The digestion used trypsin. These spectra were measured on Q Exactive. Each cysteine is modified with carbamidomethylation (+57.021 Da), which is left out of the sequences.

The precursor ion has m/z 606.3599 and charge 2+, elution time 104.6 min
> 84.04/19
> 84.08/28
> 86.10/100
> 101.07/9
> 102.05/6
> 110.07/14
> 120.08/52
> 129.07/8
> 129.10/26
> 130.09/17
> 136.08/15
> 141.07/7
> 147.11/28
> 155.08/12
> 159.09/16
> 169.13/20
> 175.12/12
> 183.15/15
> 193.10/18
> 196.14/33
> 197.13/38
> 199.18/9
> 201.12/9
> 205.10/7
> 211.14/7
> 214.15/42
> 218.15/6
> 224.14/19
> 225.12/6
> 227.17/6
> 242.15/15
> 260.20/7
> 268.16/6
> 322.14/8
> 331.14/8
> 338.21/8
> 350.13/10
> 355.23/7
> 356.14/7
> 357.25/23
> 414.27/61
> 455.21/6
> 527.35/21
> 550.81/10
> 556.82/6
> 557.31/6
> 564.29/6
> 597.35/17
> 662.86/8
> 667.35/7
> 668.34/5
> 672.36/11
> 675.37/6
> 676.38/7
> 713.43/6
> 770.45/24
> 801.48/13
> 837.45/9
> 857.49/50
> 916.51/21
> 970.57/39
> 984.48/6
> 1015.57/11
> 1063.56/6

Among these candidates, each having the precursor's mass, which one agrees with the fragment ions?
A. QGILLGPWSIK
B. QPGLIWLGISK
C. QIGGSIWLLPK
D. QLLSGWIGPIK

Candidate D. How many b and y ions does each candidate match? 2 for A, 1 for B, 4 for C and 11 for D.

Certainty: 99%
Fragment annotation:
147.11  y1
260.20  y2
357.25  y3
414.27  y4
527.35  y5
713.43  y6
770.45  y7
857.49  y8
970.57  y9
242.15  b2
355.23  b3
129.10  y1-H2O
130.09  y1-NH3
224.14  b2-H2O
225.12  b2-NH3
338.21  b3-NH3
667.35  b6-H2O
668.34  b6-NH3
837.45  b8-H2O
101.07  a1
214.15  a2
597.35  precursor-H2O 2+
155.08  internal GP
183.15  internal PI-CO
199.18  internal LL-CO
201.12  internal LS
211.14  internal PI
227.17  internal LL
268.16  internal IGP
331.14  internal SGW
84.04  imm. Q-NH3
84.08  imm. K-NH3
86.10  imm. L/I
159.09  imm. W